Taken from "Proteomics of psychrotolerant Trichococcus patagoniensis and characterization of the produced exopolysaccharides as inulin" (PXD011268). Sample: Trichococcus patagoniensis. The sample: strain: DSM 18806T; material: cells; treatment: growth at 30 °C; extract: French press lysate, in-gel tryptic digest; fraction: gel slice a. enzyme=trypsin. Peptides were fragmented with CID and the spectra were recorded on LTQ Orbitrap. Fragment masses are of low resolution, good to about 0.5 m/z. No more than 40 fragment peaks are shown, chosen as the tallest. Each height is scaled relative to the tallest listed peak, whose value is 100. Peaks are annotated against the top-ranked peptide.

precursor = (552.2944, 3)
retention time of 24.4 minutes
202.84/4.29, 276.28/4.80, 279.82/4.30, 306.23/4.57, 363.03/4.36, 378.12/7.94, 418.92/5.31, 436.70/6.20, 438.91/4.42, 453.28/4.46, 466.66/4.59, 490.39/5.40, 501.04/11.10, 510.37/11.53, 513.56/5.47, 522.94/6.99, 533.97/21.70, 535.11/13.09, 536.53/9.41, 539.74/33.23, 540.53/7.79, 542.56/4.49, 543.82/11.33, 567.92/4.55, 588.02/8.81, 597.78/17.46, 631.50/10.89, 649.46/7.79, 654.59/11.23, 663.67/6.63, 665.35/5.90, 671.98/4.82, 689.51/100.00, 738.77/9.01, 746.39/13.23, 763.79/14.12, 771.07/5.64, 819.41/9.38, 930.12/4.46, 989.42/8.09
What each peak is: y_3(2+) at 202.84 | y_9(2+) at 539.74 | y_10(2+) at 597.78 | y_12(2+) at 689.51
Candidate: YNAIDPQKHALWAK (0.99)
Formula: C77H115N21O20
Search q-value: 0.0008
Protein match: Aldehyde-alcohol dehydrogenase (C8U37_1337, A0A2T5I843)
Protein positions: 757-770
Taxon: Trichococcus patagoniensis
Measured neutral mass: 1653.861 Da
Order not fixed by the main ion series: Y1-N2, A3-I4, P6-L11, W12-K14